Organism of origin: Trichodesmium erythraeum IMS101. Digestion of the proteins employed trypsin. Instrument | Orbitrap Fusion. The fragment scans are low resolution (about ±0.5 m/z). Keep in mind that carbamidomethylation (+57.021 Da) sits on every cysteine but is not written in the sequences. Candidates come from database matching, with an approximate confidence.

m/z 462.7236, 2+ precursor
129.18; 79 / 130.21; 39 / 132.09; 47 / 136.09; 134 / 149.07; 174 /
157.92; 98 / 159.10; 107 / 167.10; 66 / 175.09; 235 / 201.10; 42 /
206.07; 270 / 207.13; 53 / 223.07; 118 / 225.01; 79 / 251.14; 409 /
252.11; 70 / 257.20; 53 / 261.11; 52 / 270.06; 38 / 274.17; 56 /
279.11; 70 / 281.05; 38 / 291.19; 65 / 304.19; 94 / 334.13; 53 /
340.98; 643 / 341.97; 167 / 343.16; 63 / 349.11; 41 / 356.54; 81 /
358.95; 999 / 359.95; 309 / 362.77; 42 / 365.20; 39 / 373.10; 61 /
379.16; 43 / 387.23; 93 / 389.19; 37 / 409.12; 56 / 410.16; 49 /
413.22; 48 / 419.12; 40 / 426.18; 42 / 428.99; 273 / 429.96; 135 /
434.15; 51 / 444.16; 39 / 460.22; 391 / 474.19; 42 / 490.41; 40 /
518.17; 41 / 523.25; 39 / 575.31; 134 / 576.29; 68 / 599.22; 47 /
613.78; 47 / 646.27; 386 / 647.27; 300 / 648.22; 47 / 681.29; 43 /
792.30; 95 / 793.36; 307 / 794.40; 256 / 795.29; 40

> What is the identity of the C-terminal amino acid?
The residue is arginine (R).

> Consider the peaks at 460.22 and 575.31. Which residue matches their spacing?
Difference 115.09, in line with aspartate (D) (residue mass 115.03).

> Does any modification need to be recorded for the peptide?
No, none to report.

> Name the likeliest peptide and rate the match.
1) MFADWVR	99%

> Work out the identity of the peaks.
a2 251.14, y3 460.22, y5 646.27, y6 793.36, y1 175.09, y4 575.31, Imm-W 159.10, b2 279.11, y4 isotope 576.29, y2 274.17, y2-NH3 257.20, b2-H2O 261.11

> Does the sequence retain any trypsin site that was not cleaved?
Zero missed sites.

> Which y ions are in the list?
y1, y2, y3, y4, y5 and y6.